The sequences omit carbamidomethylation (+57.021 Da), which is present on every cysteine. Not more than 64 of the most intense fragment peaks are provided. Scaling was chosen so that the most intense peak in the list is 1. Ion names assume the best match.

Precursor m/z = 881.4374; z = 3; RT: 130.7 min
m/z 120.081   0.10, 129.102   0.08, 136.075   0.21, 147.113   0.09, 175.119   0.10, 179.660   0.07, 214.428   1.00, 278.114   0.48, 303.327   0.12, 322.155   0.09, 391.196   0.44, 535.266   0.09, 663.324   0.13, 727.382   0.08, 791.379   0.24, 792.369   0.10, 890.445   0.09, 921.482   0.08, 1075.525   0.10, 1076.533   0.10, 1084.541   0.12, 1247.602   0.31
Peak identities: 175.119: y1, 322.155: y2, 535.266: y4, 663.324: y5, 791.379: y6, 890.445: y7, 1075.525: y9, 278.114: b2, 391.196: b3, 727.382: y6-CH4SO, 136.075: imm. Y, 1076.533: y9 isotope
Proposed peptides: {"YNLLAQSGSYALSQANAVQQNVM(+15.99)R": "90%"}
Mods: oxidation on M23
Elemental formula: C112H180N34O38S
Precursor error: -0.6 ppm
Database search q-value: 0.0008
Protein match: Flagellin (NAMH_1612, B9L6L1)
Location: 463-486
Neutral mass: 2641.290 Da
Order not shown by the fragments: Y1-N2, L4-A15, N16-A17, N21-V22

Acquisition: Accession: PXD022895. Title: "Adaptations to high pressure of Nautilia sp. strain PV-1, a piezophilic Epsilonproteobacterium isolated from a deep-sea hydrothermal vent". Sample from Nautilia sp. PV-1. Sample details: strain: PV-1; material: cells; genome: NZ_CP026530. The sample was digested using trypsin. Instrument of acquisition: Q Exactive HF.